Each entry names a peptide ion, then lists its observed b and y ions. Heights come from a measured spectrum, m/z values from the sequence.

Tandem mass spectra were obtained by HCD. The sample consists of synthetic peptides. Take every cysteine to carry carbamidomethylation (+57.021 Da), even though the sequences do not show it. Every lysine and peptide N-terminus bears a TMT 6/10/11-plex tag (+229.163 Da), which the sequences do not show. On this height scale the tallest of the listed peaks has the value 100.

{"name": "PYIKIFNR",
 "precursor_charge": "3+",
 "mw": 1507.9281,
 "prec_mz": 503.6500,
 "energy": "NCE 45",
 "mz": [175.119,289.162,327.223,436.230,453.790,480.818,490.286,510.332,537.360,549.314,591.863,603.370,610.894,667.915,906.572,1019.656,1182.720],
 "i": [100,12,2,18,4,70,62,9,12,19,5,33,2,8,11,6,12],
 "ann": ["y(1)","y(2)","b(1)","y(3)","y(5)^2","b(4)^2","b(2)","y(6)^2","b(5)^2","y(4)","y(7)^2","b(3)","b(6)^2","b(7)^2","y(5)","y(6)","y(7)"]}

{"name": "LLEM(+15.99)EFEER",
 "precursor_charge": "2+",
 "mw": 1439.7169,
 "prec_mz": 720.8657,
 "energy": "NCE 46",
 "mz": [175.119,304.162,343.254,355.161,433.204,456.338,580.273,585.381,709.315,732.416,861.459,1137.570],
 "i": [100,74,88,4,5,55,25,63,10,3,2,1],
 "ann": ["y(1)","y(2)","b(1)","y(5)^2","y(3)","b(2)","y(4)","b(3)","y(5)","b(4)","b(5)","b(7)"]}

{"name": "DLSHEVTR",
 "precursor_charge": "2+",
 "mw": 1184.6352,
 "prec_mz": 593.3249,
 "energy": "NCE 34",
 "mz": [175.119,341.690,345.197,375.235,406.211,455.745,506.269,545.313,641.337,682.372,728.369,811.415,841.453,910.483,1011.531],
 "i": [91,26,56,54,100,53,30,32,15,23,22,67,59,27,24],
 "ann": ["y(1)","b(4)^2","b(1)","y(3)","b(5)^2","b(6)^2","b(7)^2","b(3)","y(5)","b(4)","y(6)","b(5)","y(7)","b(6)","b(7)"]}

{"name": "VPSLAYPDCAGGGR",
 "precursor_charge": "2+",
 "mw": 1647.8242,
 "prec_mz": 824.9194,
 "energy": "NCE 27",
 "mz": [175.119,329.239,513.323,577.251,626.407,660.804,697.445,789.331,860.508,952.394,1023.431,1072.588,1136.515,1223.547,1320.600],
 "i": [2,100,2,24,4,7,5,11,8,4,4,8,1,1,47],
 "ann": ["y(1)","b(1)","b(3)","y(6)","b(4)","y(13)^2","b(5)","y(8)","b(6)","y(9)","y(10)","b(8)","y(11)","y(12)","y(13)"]}

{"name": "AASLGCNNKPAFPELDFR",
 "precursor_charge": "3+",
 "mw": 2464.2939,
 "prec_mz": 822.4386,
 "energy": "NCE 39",
 "mz": [175.119,301.207,322.187,372.244,437.214,459.276,550.298,572.361,629.382,687.882,724.909,736.408,771.927,776.394,781.930,789.413,845.461,903.456,923.462,958.509,994.499,1017.498,1072.564,1091.552,1146.098],
 "i": [16,12,100,9,4,11,4,7,5,21,2,2,11,10,2,2,11,3,5,4,2,6,10,23,3],
 "ann": ["y(1)","b(1)","y(2)","b(2)","y(3)","b(3)","y(4)","b(4)","b(5)","b(9)^2","y(10)^2","b(10)^2","b(11)^2","y(6)","y(11)^2","b(6)","b(12)^2","b(7)","y(7)","b(14)^2","y(8)","b(8)","b(16)^2","y(9)","b(17)^2"]}

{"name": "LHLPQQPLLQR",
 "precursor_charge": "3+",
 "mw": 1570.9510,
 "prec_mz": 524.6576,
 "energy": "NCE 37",
 "mz": [175.119,240.660,297.202,303.178,313.703,343.254,345.729,409.758,416.262,473.787,480.313,490.288,529.346,593.397,626.398,754.457,818.509,882.516,946.567,979.568],
 "i": [12,9,8,6,6,31,6,11,11,5,100,5,10,61,82,20,6,10,1,10],
 "ann": ["y(1)","b(2)^2","b(3)^2","y(2)","y(5)^2","b(1)","b(4)^2","b(5)^2","y(3)","b(6)^2","b(2)","y(8)^2","y(4)","b(3)","y(5)","y(6)","b(5)","y(7)","b(6)","y(8)"]}

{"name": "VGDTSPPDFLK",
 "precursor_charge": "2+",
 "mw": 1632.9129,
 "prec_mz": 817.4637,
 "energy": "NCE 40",
 "mz": [329.239,376.276,386.260,424.758,473.284,489.360,501.287,602.335,636.428,653.348,689.367,751.455,786.419,848.508,945.561,998.499,1032.593,1133.640,1145.568,1258.652,1305.689],
 "i": [33,59,12,2,6,21,100,24,45,2,35,7,3,18,37,15,4,4,3,1,2],
 "ann": ["b(1)","y(1)","b(2)","y(5)^2","y(6)^2","y(2)","b(3)","b(4)","y(3)","y(10)^2","b(5)","y(4)","b(6)","y(5)","y(6)","b(8)","y(7)","y(8)","b(9)","b(10)","y(10)"]}